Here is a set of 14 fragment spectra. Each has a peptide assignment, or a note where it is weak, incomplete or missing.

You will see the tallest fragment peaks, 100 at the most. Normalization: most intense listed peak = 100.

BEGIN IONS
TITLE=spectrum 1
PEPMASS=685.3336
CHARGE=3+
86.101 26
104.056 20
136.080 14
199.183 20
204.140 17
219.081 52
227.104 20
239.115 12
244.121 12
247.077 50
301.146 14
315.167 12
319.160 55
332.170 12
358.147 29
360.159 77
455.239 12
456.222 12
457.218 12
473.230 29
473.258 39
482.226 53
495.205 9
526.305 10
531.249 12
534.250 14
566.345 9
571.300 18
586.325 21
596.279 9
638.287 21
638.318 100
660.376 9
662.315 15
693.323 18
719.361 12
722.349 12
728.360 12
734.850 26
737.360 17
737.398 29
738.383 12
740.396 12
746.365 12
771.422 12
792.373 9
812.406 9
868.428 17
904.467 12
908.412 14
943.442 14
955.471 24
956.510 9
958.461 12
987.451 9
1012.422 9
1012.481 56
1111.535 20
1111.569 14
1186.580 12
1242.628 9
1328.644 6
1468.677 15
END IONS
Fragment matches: 204.140 y(3)^2, 740.396 y(6), 1111.569 y(9), 955.471 y(16)^2, 943.442 b(9), 1186.580 b(11), 693.323 b(13)^2, 746.365 y(12)-H2O^2
Match: SGTSVLHM(ox)NSRQAFDFLK (confidence 0.50)

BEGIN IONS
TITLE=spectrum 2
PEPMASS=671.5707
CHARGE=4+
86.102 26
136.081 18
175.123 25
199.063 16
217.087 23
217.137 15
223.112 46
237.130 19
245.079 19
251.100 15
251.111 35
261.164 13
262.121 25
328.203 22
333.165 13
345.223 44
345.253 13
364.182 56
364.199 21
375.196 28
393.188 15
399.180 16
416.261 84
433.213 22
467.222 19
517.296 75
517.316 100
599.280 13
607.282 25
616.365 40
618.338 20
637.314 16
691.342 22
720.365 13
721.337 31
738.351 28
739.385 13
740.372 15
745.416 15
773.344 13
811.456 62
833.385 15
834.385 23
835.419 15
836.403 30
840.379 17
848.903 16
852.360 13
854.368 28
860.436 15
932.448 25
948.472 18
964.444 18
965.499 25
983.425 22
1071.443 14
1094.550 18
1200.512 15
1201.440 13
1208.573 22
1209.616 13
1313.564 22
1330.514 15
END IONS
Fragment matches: 345.223 y(3), 416.261 y(4), 517.316 y(5), 616.365 y(6), 745.416 y(7), 860.436 y(8), 1094.550 y(10), 1208.573 y(11), 251.100 b(2), 364.182 b(3), 738.351 b(13)^2, 328.203 y(3)-NH3, 364.199 y(7)-H2O^2, 964.444 y(18)-H2O^2, 607.282 b(5)-H2O, 720.365 b(6)-H2O, 223.112 a(2), 393.188 int TPGH
Match: SYLFNIMDTPGHVNFSDEVTAGLR (confidence 0.90)
Precursor error: -7.9 ppm | Order not fixed by the main ion series: S1-Y2, F4-V13, F15-S16, G22-R24

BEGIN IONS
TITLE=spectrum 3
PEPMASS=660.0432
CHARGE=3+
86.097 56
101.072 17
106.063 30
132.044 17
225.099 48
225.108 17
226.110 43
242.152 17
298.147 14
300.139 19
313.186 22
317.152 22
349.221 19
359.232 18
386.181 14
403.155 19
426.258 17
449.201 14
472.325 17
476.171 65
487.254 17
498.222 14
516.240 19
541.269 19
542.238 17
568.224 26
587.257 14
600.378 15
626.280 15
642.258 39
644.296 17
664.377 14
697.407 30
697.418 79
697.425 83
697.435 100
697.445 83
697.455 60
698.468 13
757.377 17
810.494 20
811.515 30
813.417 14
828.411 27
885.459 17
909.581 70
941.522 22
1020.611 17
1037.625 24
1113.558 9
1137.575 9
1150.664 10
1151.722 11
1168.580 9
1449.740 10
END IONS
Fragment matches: 472.325 y(4), 600.378 y(5), 697.435 y(6), 349.221 y(6)^2, 909.581 y(8), 313.186 b(3), 828.411 b(7), 941.522 b(8), 1020.611 y(9)-NH3, 86.097 immonium L/I
Match: AIQIDTWLQVIPQLIAR (confidence 0.90)
Precursor error: -16.8 ppm | Order not fixed by the main ion series: A1-Q3, I4-W7, V10-I11, L14-R17

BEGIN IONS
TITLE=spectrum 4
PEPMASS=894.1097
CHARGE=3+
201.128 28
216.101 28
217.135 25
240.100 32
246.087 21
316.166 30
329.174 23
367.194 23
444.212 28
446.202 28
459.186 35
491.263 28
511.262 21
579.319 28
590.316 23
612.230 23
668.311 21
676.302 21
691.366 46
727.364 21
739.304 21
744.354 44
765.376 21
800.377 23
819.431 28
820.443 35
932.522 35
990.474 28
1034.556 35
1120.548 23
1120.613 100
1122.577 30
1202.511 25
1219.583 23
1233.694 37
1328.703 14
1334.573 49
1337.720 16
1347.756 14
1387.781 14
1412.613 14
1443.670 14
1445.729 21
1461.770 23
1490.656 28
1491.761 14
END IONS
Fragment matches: 491.263 y(4), 819.431 y(7), 932.522 y(8), 1120.613 y(10), 1233.694 y(11), 1461.770 y(13), 444.212 b(4), 676.302 b(6), 1219.583 b(11), 1334.573 b(12), 459.186 int TQND
Match: DLSQMTSITQNDIISTLQSLNMVK (confidence 0.90)
Precursor error: -14.4 ppm | Order not fixed by the main ion series: D1-Q4, M5-T6, S7-N11, S15-T16, Q18-L20, N21-K24

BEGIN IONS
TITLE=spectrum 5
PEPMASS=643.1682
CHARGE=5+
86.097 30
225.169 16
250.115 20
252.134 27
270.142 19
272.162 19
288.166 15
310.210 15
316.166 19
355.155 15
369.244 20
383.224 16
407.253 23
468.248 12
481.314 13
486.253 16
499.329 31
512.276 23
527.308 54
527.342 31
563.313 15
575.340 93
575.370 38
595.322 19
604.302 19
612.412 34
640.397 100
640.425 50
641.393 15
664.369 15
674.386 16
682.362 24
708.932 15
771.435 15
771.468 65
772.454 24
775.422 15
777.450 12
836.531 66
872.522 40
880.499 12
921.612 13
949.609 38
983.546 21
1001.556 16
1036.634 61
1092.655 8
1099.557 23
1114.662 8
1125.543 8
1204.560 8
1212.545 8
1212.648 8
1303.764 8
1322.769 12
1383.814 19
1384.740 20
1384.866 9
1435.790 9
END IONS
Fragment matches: 771.468 y(7), 872.522 y(8), 1001.556 y(9), 1114.662 y(10), 1383.814 y(13), 640.425 b(6), 369.244 b(7)^2, 836.531 b(8), 949.609 b(9), 1036.634 b(10), 983.546 y(9)-H2O, 880.499 y(17)-H2O^2, 1303.764 b(13)-H2O, 708.932 b(14)-H2O^2, 612.412 a(6), 252.134 int PAT-H2O, 270.142 int PAT, 310.210 int LPV, 316.166 int PAF, 563.313 int PSPLPA, 86.097 immonium L/I
Match: RLGSLLPVLSPTSLPSPLPATLETPVPAFLK (confidence 0.90)
Precursor error: -18.2 ppm | Order not fixed by the main ion series: R1-L6, P11-L18, P19-T21, P25-K31

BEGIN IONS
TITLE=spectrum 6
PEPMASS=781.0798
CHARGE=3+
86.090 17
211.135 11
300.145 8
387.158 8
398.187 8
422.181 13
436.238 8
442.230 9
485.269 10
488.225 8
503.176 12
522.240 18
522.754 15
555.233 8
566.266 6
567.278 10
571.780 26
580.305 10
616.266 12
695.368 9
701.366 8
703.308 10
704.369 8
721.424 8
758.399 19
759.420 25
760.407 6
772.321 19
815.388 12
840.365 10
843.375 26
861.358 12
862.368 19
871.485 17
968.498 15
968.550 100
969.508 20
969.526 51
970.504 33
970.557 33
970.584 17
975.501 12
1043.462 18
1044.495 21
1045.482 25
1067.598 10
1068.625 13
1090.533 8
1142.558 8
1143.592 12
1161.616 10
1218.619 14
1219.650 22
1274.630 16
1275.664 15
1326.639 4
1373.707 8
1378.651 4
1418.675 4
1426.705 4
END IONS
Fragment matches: 701.366 y(6), 758.399 y(7), 871.485 y(8), 436.238 y(8)^2, 968.550 y(9), 1067.598 y(10), 616.266 b(5), 703.308 b(6), 861.358 b(8), 772.321 b(7)-H2O, 843.375 b(8)-H2O, 422.181 b(8)-H2O^2, 1043.462 b(10)-H2O, 522.240 b(10)-H2O^2, 1142.558 b(11)-H2O, 571.780 b(11)-H2O^2, 862.368 b(8)+i
Match: HSYDLSSAISVLVPLGGPVLC(cam)R via the M+1 peak (confidence 0.90)
Order not fixed by the main ion series: H1-L5, S7-A8, I9-L12, G17-R22

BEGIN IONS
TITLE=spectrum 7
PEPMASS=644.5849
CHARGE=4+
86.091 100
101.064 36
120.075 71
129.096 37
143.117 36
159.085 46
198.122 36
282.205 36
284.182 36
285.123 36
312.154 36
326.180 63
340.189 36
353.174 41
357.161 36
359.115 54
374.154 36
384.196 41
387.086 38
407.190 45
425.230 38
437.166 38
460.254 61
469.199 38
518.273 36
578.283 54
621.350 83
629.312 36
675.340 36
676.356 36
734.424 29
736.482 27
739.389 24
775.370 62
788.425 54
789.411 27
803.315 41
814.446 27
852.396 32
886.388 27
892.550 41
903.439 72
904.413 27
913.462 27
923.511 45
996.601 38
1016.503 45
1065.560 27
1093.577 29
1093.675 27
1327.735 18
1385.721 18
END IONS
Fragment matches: 460.254 y(4), 775.370 y(6), 903.439 y(7), 1016.503 y(8), 1385.721 y(11), 425.230 b(8)^2, 1093.577 b(10), 629.312 y(5)-NH3, 886.388 y(7)-NH3, 789.411 y(13)-H2O^2, 143.117 a(2)
Match: GIVQNLHSMLPIQQLQEWGVER (confidence 0.90)
Precursor error: -10.5 ppm | Order not fixed by the main ion series: G1-S8, M9-L10, I12-Q14, E17-W18, G19-R22

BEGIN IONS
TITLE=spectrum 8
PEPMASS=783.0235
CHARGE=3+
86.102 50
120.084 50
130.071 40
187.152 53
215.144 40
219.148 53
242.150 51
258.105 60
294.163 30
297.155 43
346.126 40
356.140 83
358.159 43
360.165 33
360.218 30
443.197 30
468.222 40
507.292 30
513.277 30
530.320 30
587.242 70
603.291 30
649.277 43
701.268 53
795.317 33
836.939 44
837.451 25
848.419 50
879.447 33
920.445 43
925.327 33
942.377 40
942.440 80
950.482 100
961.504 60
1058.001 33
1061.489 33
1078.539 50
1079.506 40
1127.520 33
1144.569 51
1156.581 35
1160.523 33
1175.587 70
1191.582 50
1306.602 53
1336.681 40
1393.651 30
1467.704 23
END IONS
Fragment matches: 360.218 y(3), 848.419 y(7), 961.504 y(8), 1175.587 y(10), 587.242 b(5), 942.377 b(8), 795.317 b(7)-H2O
Match: QQDSQPEEVMDVLEMVENVK (confidence 0.90)
Precursor error: -9.9 ppm | Order not fixed by the main ion series: Q1-Q5, P6-E8, V9-M10, D11-V12, E14-E17, N18-K20

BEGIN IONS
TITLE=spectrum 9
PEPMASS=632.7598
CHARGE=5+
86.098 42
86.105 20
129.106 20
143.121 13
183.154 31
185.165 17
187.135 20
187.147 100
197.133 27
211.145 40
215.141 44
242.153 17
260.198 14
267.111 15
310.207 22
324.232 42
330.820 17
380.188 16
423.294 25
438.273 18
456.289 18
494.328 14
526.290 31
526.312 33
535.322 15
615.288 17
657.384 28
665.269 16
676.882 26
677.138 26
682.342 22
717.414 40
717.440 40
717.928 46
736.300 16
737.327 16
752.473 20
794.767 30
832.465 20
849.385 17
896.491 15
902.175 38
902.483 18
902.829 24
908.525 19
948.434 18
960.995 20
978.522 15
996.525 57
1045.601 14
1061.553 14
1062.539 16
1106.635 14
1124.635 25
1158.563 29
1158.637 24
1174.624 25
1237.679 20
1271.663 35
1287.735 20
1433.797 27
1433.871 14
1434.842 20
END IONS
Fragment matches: 260.198 y(2), 526.290 y(4), 752.473 y(6), 996.525 y(8), 1124.635 y(9), 717.414 y(12)^2, 902.175 y(23)^3, 215.141 b(2), 456.289 b(5), 978.522 y(8)-H2O, 1106.635 y(9)-H2O, 438.273 b(5)-H2O, 535.322 b(6)-H2O, 676.882 b(13)-NH3^2, 187.147 a(2), 324.232 int LPL, 86.098 immonium L/I
Match: TLAGLPLLVAYKEDEIPVLKDELIHELK (confidence 0.90)
Precursor error: -6.8 ppm | Order not fixed by the main ion series: T1-L2, A3-L5, P6-I16, P17-L19, D21-E22, H25-E26, L27-K28

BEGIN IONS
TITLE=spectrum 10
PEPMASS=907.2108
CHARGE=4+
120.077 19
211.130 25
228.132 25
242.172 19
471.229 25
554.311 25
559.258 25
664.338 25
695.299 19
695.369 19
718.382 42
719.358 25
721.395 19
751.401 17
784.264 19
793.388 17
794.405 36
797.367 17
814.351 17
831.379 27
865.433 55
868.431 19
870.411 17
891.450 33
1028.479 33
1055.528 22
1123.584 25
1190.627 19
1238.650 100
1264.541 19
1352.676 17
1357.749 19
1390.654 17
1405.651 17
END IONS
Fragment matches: 865.433 y(7), 1028.479 y(8), 1238.650 y(10), 794.405 b(7), 1123.584 y(19)-H2O^2
Match: LYFEGLAEQVDPPVQIQSPYLPIYFGNVC(cam)LR (confidence 0.60)

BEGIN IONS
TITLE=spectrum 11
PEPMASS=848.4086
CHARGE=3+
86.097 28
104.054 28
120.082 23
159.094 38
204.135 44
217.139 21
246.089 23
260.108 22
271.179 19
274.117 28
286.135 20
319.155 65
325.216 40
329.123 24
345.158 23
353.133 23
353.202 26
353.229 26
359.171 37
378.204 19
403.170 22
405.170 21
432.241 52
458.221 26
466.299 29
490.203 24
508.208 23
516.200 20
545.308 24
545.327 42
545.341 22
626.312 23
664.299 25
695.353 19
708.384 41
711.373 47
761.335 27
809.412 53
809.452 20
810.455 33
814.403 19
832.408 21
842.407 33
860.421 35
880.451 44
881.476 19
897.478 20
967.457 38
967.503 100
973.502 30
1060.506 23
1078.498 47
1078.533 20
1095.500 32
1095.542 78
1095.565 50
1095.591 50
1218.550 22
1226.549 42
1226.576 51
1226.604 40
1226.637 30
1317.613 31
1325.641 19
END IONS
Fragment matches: 204.135 y(2), 319.155 y(3), 432.241 y(4), 545.327 y(5), 708.384 y(6), 809.452 y(7), 967.503 y(9), 1095.565 y(10), 1226.604 y(11), 508.208 b(4), 860.421 b(8), 973.502 b(9), 1078.533 y(10)-NH3, 403.170 b(3)-H2O, 490.203 b(4)-H2O, 842.407 precursor-H2O^3, 345.158 int MNV, 359.171 int LMN, 378.204 int TYL, 466.299 int PVGVL, 86.097 immonium L/I, 104.054 immonium M, 120.082 immonium F, 159.094 immonium W
Match: FSWSPVGVLMNVMQSATYLLDGK (confidence 0.90)
Precursor error: -22.0 ppm | Order not fixed by the main ion series: F1-S4, P5-V8, M10-V12, S15-A16, G22-K23

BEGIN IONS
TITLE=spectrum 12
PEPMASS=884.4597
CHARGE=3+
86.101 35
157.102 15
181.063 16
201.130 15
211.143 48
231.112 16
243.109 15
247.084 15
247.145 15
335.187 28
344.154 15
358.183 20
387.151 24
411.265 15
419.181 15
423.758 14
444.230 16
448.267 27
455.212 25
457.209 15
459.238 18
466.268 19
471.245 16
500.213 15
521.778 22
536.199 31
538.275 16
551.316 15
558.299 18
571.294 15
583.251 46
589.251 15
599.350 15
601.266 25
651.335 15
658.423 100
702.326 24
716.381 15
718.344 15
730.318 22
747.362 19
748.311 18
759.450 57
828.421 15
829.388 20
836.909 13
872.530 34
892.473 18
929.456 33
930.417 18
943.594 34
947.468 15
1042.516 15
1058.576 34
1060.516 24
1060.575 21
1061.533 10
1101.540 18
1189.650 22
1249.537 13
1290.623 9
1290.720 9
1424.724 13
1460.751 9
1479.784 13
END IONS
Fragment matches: 335.187 y(3), 658.423 y(6), 759.450 y(7), 872.530 y(8), 943.594 y(9), 1189.650 y(11), 1290.720 y(12), 243.109 b(2), 344.154 b(3), 947.468 b(8), 1460.751 y(14)-H2O, 583.251 b(5)-NH3, 730.318 b(6)-NH3, 829.388 b(7)-NH3, 929.456 b(8)-H2O, 930.417 b(8)-NH3, 1042.516 b(9)-H2O
Match: QNTQQFVTLISTTMDAITPLISTK (confidence 0.90)
Precursor error: -11.9 ppm | Order not fixed by the main ion series: Q1-N2, Q4-T8, L9-T12, M14-D15, P19-I21, S22-K24

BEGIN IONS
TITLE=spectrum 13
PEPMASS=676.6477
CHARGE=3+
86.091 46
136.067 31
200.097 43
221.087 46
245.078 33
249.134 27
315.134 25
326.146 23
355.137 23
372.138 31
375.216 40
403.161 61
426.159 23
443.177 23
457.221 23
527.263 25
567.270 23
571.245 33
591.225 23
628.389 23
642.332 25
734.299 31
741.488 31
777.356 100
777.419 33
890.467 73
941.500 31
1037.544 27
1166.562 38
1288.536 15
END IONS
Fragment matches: 375.216 y(3), 890.467 y(7), 1037.544 y(8), 1166.562 y(9), 221.087 b(2), 734.299 b(7), 403.161 b(4)-NH3
Match: GYAQQDAQEFLC(cam)ELLDK (confidence 0.90)
Precursor error: -4.6 ppm | Order not fixed by the main ion series: G1-Y2, A3-A7, L11-L14, L15-K17

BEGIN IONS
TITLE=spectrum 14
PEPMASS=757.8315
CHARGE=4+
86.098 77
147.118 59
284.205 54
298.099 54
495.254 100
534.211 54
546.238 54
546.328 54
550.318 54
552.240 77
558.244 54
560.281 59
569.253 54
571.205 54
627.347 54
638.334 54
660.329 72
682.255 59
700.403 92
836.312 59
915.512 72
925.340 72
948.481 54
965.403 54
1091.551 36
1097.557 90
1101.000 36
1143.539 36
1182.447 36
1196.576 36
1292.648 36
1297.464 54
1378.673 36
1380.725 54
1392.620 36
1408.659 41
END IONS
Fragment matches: 965.403 y(7), 1392.620 y(11), 552.240 b(5), 925.340 b(8), 1182.447 b(10), 1297.464 b(11), 1101.000 y(18)-H2O^2, 86.098 immonium L/I
Match: ADLHDEEDEQDILLAQDLEDMWEQK (confidence 0.90)
Precursor error: -10.6 ppm | Order not fixed by the main ion series: A1-D5, E6-D8, E9-Q10, A15-L18, E19-K25

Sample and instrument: Species of origin: Homo sapiens. Protease used: trypsin. Measurements were performed with TripleTOF 5600 as the instrument.